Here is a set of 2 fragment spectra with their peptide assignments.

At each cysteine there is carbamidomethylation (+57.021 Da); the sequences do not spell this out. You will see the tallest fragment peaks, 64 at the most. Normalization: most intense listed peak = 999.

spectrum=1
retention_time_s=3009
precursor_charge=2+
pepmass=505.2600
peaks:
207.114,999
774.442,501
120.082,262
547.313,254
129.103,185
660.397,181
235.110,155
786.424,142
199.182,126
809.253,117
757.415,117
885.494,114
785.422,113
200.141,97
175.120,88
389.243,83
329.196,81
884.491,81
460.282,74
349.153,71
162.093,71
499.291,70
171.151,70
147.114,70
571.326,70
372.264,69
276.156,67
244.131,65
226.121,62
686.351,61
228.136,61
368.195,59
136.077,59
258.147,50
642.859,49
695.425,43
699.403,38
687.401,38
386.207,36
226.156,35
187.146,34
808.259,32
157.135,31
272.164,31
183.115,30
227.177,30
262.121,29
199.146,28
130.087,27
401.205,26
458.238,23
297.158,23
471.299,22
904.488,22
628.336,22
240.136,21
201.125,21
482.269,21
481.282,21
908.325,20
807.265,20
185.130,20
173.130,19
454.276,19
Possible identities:
  SFNLSALEK with an M+1 precursor (prob. 90%)
Source protein: Acylamino-acid-releasing enzyme (APEH, P13798)
Protein positions: 132-140
Measured neutral mass: 1008.505 Da (M+1 peak)
Residues whose order the peaks leave open: S1-F2
Identified fragments: a2 = 207.114, y7 = 774.442, Imm-F = 120.082, y5 = 547.313, y1-H2O = 129.103, y6 = 660.397, b2 = 235.110, y7-NH3 = 757.415, internal NL-CO = 200.141, y3 = 389.243, y4 = 460.282, b3 = 349.153, y1 = 147.114, y2 = 276.156, internal NL = 228.136, y2-H2O = 258.147, internal NLSA = 386.207, internal AL-CO = 157.135, internal LSA = 272.164, internal LS-H2O = 183.115, internal FN = 262.121, y1-NH3 = 130.087, internal SALE = 401.205, y8-NH3 = 904.488, internal LS = 201.125, internal AL = 185.130, internal LS-CO = 173.130

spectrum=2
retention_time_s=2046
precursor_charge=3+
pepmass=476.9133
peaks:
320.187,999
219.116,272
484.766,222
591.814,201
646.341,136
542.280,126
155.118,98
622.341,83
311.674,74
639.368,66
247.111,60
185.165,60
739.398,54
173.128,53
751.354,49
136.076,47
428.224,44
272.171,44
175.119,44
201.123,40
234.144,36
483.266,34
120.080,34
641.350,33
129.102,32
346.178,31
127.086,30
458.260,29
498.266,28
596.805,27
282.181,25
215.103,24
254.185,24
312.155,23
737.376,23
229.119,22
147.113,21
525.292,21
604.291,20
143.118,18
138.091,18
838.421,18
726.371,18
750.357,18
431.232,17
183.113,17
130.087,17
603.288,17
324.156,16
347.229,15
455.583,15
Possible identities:
  M(+15.99)VVDLTDPNRPR (prob. 99%)
Source protein: RILP-like protein 2 (RILPL2, Q969X0)
Protein positions: 121-132
Measured neutral mass: 1427.718 Da
Residues whose order the peaks leave open: T6-D7, P8-R10
Identified fragments: y5++ = 320.187, a2 = 219.116, y8++ = 484.766, y10++ = 591.814, y9++ = 542.280, y5-NH3 = 622.341, y5-NH3++ = 311.674, y5 = 639.368, b2 = 247.111, y7++ = 428.224, y2 = 272.171, y1 = 175.119, internal DL-CO = 201.123, y11++ = 641.350, b3 = 346.178, b3-CH4SO = 282.181, internal VD = 215.103, internal DL = 229.119, y4-NH3 = 525.292, y7-NH3 = 838.421, b2-CH4SO = 183.113, precursor-CH4SO+++ = 455.583

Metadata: Biological source: Homo sapiens. The sample was digested using trypsin. Frag. method: HCD.